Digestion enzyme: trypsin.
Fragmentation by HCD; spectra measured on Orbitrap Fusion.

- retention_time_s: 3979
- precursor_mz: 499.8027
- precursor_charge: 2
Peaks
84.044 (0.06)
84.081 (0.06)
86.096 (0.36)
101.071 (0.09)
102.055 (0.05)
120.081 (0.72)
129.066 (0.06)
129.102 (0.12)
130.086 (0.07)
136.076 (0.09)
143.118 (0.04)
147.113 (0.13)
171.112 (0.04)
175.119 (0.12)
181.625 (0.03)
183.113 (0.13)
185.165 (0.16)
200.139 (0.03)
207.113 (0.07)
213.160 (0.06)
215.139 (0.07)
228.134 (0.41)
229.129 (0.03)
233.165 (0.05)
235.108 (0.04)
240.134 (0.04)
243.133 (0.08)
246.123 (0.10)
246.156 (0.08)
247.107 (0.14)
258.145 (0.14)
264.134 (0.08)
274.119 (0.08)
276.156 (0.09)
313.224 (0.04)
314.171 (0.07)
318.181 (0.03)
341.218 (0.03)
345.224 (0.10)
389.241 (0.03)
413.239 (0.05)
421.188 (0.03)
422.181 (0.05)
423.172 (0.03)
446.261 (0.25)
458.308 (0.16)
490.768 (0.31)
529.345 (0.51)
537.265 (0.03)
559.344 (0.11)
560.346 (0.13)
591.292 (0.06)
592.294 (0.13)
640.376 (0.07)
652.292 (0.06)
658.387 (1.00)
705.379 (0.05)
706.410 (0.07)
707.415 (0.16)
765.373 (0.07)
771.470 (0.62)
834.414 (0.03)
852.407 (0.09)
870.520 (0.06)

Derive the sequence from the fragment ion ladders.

At charge 2+, a precursor m/z of 499.8027 gives a neutral mass of 997.591 Da.

y series, read from the C-terminus, beginning at water plus a proton (19.018):
y1 175.119: +156.101 = R
y2 246.156: +71.037 = A
y3 345.224: +99.068 = V
y4 458.308: +113.084 = L/I
y5 529.345: +71.037 = A
y6 658.387: +129.042 = E
y7 771.470: +113.083 = L/I
What is left from the last y ion to MH+: 227.13 = tentatively A + R, or L/I + N, or Q + V, order unknown

b ladder as read from the N-terminus, with a proton (1.007) as the base:
b? 129.066: +128.059 = tentatively Q, or A + G, order unknown
b? 228.134: +99.068 = V
b? 341.218: +113.084 = L/I

Result: [gap 128.059]VLEALVAR, incomplete where a mass is shown. I and L are not distinguished.

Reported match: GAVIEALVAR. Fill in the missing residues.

GA accounts for the 128.059 gap (calc. 128.059).
The whole peptide comes to 997.592 Da, against 997.591 measured.

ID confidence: confident, 99%
Assignments: y1 (175.119) | y2 (246.156) | y3 (345.224) | y4 (458.308) | y5 (529.345) | y6 (658.387) | y7 (771.470) | b2 (129.066) | b3 (228.134) | b4 (341.218) | y2-NH3 (229.129) | y6-H2O (640.376) | a2 (101.071) | a3 (200.139) | a4 (313.224) | AV-CO internal (143.118) | AV internal (171.112) | VI-CO internal (185.165) | VI internal (213.160) | IE-CO internal (215.139) | IE internal (243.133) | IEA internal (314.171) | AVIE internal (413.239) | Imm-E-H2O (84.044) | Imm-L/I (86.096) | Imm-E (102.055)
Looks chimeric with: QYFLGLEK, 2+, precursor 499.27. Ions: y1 (147.113) | y2 (276.156) | y3 (389.241) | y4 (446.261) | y5 (559.344) | y6 (706.410)